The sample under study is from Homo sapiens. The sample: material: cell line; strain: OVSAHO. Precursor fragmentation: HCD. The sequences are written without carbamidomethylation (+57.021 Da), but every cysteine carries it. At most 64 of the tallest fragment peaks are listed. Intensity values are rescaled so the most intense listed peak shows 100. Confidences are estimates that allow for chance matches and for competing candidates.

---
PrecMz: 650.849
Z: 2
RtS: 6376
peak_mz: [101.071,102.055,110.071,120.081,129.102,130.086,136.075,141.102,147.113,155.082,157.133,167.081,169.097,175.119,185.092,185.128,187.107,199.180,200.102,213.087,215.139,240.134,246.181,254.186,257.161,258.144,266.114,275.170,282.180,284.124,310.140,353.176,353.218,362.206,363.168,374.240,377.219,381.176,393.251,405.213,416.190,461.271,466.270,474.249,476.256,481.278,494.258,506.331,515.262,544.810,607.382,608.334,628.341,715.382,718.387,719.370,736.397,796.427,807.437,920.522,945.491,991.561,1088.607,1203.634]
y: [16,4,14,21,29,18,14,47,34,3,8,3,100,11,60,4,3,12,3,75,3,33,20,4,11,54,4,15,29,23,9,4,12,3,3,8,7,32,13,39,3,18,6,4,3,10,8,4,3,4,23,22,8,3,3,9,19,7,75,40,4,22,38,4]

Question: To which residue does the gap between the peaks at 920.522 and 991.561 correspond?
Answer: Taking the difference yields 71.039, in agreement with alanine (A), residue mass 71.037.

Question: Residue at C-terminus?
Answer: Residue: lysine (K).

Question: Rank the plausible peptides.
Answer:
1. PDPAIAQFSVQK: very high, 99%

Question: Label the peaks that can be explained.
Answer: [(147.113, "y1 +K"), (275.170, "y2 +Q"), (374.240, "y3 +V"), (461.271, "y4 +S"), (608.334, "y5 +F"), (736.397, "y6 +Q"), (807.437, "y7 +A"), (920.522, "y8 +I"), (991.561, "y9 +A"), (1088.607, "y10 +P"), (544.810, "y10^2"), (1203.634, "y11 +D"), (213.087, "b2 +PD"), (310.140, "b3 +P"), (381.176, "b4 +A"), (494.258, "b5 +I"), (129.102, "y1-H2O"), (130.086, "y1-NH3"), (257.161, "y2-H2O"), (258.144, "y2-NH3"), (718.387, "y6-H2O"), (719.370, "y6-NH3"), (363.168, "b4-H2O"), (476.256, "b5-H2O"), (185.092, "a2"), (141.102, "int. PA-CO"), (157.133, "int. AI-CO"), (169.097, "int. PA"), (185.128, "int. AI"), (187.107, "int. SV"), (200.102, "int. AQ"), (282.180, "int. PAI"), (284.124, "int. DPA"), (353.218, "int. PAIA"), (481.278, "int. PAIAQ"), (628.341, "int. PAIAQF"), (101.071, "immonium Q"), (120.081, "immonium F")]

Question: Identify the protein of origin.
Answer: Heat shock 70 kDa protein 4 (HSPA4, P34932), residues 455 to 466.

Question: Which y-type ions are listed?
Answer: y1, y2, y3, y4, y5, y6, y7, y8, y9, y10 and y11.